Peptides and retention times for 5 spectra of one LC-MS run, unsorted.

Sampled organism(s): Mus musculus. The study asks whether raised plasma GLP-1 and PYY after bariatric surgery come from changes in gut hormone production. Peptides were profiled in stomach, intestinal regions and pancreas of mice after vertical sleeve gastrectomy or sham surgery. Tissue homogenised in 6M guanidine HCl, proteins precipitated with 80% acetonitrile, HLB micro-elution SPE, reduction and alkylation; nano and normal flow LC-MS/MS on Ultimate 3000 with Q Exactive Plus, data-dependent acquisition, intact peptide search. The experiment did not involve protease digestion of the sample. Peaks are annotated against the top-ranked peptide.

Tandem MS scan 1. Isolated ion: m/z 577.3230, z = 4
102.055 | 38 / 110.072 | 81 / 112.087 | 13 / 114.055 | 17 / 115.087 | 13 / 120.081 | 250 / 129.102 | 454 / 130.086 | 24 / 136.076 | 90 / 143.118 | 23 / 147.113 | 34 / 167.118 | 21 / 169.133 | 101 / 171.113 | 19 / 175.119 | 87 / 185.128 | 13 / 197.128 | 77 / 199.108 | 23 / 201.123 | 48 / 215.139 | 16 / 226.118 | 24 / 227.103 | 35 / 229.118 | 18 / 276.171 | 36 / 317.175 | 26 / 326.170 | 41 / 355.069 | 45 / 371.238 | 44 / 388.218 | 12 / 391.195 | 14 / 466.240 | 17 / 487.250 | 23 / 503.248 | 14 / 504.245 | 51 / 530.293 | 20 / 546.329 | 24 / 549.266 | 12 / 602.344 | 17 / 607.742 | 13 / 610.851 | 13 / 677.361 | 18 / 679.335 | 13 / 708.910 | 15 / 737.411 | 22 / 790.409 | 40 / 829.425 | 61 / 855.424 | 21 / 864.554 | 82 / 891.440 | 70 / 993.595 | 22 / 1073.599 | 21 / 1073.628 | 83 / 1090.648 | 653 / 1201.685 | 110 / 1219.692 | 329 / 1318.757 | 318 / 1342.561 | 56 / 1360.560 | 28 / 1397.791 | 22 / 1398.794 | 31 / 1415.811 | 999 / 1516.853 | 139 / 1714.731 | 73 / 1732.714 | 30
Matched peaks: 175.119 is y1; 864.554 is y7; 993.595 is y8; 1090.648 is y9; 1219.692 is y10; 1318.757 is y11; 1415.811 is y12; 1516.853 is y13; 114.055 is b1; 504.245 is b4; 790.409 is b7; 1073.628 is y9-NH3; 1201.685 is y10-H2O; 1397.791 is y12-H2O; 1398.794 is y12-NH3; 143.118 is int VA-CO; 169.133 is int PV-CO; 171.113 is int VA; 185.128 is int AI; 197.128 is int PV; 199.108 is int TP; 201.123 is int VE-CO; 227.103 is int EP; 229.118 is int VE; 276.171 is int FK; 326.170 is int PVE; 388.218 is int TGKT; 391.195 is int FKD; 102.055 is immonium E; 110.072 is immonium H; 112.087 is immonium R-NH3; 120.081 is immonium F
ID: [Acetyl]-AFKDTGKTPVEPEVAIHRIR (99%)
Elution time: 6.3 minutes

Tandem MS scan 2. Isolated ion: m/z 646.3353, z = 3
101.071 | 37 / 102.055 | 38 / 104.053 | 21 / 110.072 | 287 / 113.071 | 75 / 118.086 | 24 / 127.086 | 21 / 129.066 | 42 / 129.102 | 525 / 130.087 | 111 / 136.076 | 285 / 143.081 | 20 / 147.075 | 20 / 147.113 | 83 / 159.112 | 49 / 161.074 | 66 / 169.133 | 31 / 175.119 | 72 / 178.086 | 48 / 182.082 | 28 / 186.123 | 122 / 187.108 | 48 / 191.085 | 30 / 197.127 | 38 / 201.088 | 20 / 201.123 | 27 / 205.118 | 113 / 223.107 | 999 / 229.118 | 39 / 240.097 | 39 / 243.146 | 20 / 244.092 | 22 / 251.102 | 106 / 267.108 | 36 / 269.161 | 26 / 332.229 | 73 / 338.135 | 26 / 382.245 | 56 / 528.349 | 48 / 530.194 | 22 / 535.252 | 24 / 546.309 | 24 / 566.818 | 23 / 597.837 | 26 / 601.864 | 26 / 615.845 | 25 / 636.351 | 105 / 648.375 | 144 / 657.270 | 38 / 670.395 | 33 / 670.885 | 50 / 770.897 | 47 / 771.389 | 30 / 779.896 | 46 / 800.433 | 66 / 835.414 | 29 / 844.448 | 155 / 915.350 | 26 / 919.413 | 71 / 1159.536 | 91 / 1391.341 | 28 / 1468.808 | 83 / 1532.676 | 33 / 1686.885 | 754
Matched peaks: 147.113 is y1; 332.229 is y3; 528.349 is y5; 601.864 is y10++; 670.395 is y11++; 1468.808 is y12; 800.433 is y13++; 1686.885 is y14; 251.102 is b2; 338.135 is b3; 129.102 is y1-H2O; 130.087 is y1-NH3; 223.107 is a2; 169.133 is int PV-CO; 186.123 is int GK; 197.127 is int PV; 267.108 is int EH; 382.245 is int GKPV; 102.055 is immonium E; 104.053 is immonium M; 110.072 is immonium H; 136.076 is immonium Y
ID: SYSMEHFRWGKPVGKK (99%)
Elution time: 3.8 minutes

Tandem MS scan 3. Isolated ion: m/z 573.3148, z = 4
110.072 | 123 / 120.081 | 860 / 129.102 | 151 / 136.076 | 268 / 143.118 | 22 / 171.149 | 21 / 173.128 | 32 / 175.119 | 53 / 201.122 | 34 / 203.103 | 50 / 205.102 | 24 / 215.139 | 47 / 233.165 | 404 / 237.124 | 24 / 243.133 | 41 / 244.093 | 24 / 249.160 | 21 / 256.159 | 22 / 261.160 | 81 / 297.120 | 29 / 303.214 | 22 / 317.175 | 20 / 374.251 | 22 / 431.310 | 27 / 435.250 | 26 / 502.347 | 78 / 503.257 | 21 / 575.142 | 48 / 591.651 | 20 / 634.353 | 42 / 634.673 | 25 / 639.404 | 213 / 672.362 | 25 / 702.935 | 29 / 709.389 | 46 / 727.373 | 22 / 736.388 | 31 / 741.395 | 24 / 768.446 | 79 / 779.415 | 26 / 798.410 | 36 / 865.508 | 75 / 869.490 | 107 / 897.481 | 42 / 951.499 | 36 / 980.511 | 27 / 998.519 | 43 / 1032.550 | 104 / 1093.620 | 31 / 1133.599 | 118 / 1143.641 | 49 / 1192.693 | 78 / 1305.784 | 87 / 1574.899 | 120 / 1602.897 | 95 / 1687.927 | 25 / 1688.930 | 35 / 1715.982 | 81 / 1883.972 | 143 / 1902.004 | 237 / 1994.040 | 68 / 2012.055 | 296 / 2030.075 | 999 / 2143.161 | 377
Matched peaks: 303.214 is y2; 431.310 is y3; 502.347 is y4; 639.404 is y5; 768.446 is y6; 869.490 is y7; 435.250 is y7++; 1032.550 is y8; 1133.599 is y9; 1687.927 is y14; 634.353 is y16+++; 2030.075 is y17; 2143.161 is y18; 261.160 is b2; 129.102 is y1-H2O; 779.415 is y13-NH3++; 2012.055 is y17-H2O; 233.165 is a2; 173.128 is int VT-CO; 201.122 is int VT; 215.139 is int LE-CO; 243.133 is int LE; 244.093 is int EN; 110.072 is immonium H; 120.081 is immonium F; 136.076 is immonium Y; 1688.930 is y14 iso1
ID: FLENVIRDAVTYTEHAKRK (99%)
Elution time: 9.0 minutes

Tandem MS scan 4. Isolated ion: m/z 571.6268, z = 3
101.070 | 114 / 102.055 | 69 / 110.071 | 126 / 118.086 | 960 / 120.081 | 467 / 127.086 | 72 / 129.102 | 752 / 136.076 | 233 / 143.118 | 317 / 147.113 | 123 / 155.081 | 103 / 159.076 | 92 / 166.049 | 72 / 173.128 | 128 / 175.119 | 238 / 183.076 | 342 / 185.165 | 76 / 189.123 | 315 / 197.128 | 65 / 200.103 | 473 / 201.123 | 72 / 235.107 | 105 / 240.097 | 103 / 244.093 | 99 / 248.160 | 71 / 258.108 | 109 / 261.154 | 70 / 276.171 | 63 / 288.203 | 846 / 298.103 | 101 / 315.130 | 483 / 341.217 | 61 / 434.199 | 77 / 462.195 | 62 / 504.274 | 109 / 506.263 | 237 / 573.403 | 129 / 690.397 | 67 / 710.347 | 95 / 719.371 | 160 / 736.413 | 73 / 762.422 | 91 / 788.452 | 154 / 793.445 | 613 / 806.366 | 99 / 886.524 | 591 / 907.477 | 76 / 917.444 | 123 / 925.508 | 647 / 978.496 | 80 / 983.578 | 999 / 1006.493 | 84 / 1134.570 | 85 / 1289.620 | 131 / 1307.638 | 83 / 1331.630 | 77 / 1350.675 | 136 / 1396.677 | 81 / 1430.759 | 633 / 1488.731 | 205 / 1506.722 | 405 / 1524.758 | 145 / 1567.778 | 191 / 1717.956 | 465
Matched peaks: 118.086 is y1; 189.123 is y2; 200.103 is b2; 315.130 is b3; 462.195 is b4; 806.366 is b7; 1350.675 is b11; 1524.758 is b13; 183.076 is b2-NH3; 298.103 is b3-NH3; 710.347 is b12-H2O++; 1506.722 is b13-H2O; 101.070 is immonium Q; 120.081 is immonium F
ID: AQDFKTDLRFQSSAV (99%)
Elution time: 6.8 minutes

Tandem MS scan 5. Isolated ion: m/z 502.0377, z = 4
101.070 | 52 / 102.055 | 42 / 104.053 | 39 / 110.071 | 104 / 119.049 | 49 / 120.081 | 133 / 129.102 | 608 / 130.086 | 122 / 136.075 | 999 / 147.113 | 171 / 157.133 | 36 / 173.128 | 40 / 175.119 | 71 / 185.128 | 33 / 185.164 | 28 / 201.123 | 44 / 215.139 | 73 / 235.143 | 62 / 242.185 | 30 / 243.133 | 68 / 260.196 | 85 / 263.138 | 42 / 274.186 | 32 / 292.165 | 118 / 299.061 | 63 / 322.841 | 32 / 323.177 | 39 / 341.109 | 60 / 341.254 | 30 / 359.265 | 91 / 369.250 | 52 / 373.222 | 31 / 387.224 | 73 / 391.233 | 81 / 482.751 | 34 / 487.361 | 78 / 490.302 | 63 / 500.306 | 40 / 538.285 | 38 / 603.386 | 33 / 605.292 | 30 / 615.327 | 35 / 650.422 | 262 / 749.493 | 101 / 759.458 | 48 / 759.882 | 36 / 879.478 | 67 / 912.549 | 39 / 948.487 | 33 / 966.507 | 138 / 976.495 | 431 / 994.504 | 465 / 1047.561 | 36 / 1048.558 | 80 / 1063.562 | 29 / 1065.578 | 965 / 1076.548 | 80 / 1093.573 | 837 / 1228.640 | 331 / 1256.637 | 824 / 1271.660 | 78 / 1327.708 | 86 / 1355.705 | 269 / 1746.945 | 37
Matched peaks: 147.113 is y1; 260.196 is y2; 359.265 is y3; 487.361 is y4; 650.422 is y5; 749.493 is y6; 912.549 is y7; 994.504 is b8; 1093.573 is b9; 1256.637 is b10; 1355.705 is b11; 759.882 is b12++; 129.102 is y1-H2O; 130.086 is y1-NH3; 242.185 is y2-H2O; 341.254 is y3-H2O; 976.495 is b8-H2O; 1076.548 is b9-NH3; 538.285 is b9-H2O++; 966.507 is a8; 1065.578 is a9; 1228.640 is a10; 1327.708 is a11; 235.143 is int VY-CO; 263.138 is int VY; 292.165 is int YK; 391.233 is int VYK; 490.302 is int VYKV; 102.055 is immonium E; 136.075 is immonium Y
ID: RSRKESYSVYVYKVLK (99%)
Elution time: 4.9 minutes